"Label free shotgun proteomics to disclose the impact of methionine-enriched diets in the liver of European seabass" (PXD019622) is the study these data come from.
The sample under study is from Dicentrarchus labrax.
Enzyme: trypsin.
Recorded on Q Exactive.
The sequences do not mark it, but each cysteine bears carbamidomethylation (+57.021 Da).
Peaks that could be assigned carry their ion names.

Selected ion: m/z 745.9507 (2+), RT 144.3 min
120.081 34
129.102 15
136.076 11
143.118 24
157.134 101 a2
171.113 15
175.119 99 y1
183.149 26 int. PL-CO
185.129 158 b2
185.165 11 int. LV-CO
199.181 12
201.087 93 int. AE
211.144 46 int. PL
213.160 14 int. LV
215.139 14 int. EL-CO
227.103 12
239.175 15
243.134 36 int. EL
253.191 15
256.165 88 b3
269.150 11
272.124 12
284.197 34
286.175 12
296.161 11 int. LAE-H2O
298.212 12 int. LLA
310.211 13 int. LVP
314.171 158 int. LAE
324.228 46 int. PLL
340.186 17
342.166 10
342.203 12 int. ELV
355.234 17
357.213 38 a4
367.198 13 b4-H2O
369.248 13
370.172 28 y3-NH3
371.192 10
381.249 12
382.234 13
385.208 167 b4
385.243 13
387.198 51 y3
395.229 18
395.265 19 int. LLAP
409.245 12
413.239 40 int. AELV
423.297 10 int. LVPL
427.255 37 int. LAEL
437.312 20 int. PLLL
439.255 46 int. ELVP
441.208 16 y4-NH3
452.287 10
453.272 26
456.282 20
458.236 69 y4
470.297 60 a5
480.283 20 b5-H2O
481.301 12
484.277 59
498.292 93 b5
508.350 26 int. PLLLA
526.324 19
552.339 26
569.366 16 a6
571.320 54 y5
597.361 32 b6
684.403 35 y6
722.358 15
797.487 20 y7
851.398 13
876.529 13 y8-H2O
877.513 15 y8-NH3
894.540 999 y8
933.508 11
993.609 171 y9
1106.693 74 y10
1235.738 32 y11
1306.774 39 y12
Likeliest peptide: ALAELVPLLLAPDR (99%)
PTMs: none
Molecular formula: C69H119N17O19
Mass error: +0.0 ppm
Share of listed intensity explained: 85%
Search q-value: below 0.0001
Protein: GB1/RHD3-type G domain-containing protein (atl2, A0A8P4KH32)
Location: 352-365
Residues the ladder does not order: A1-L2, P12-D13